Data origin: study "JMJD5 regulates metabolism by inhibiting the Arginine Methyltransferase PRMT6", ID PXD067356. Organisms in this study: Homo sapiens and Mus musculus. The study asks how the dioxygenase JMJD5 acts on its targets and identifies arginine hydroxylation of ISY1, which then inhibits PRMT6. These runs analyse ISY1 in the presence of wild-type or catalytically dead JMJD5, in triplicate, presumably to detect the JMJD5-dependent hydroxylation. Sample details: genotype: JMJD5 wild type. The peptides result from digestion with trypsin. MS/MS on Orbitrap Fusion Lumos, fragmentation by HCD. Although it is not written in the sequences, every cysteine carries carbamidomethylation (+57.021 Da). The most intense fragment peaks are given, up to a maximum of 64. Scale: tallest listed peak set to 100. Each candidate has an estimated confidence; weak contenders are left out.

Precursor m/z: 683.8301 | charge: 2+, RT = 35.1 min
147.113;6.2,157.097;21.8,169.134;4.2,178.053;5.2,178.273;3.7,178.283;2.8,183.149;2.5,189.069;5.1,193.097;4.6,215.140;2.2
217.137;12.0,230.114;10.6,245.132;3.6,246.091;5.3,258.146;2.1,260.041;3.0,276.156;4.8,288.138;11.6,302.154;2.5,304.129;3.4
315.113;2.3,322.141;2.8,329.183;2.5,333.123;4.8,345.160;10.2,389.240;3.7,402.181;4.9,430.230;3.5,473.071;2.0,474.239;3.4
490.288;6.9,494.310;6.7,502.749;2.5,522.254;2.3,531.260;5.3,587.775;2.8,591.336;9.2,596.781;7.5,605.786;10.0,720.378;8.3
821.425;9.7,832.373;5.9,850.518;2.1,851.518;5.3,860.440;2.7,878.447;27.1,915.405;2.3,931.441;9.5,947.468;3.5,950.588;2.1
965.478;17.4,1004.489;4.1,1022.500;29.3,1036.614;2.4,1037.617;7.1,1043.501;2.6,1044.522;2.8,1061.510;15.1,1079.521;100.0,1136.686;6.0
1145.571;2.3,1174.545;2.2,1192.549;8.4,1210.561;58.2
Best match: (+43.01)-IMGGSGTETTLEK, medium, 75%
Observed mass: 1365.646 Da
Assignments:
y1 147.113
b1 157.097
internal MG 189.069
internal TL 215.140
internal MGG 246.091
y2-H2O 258.146
y2 276.156
b2 288.138
internal MGGS 333.123
b3 345.160
y3 389.240
b4 402.181
y9-H2O++ 474.239
y4 490.288
y10-H2O++ 502.749
y11-H2O++ 531.260
y5 591.336
y12-H2O++ 596.781
y12++ 605.786
y6 720.378
y7 821.425
y8-H2O 860.440
y8 878.447
y9-H2O 947.468
y9 965.478
y10-H2O 1004.489
y10 1022.500
y11-H2O 1061.510
y11 1079.521
y12-H2O 1192.549
y12 1210.561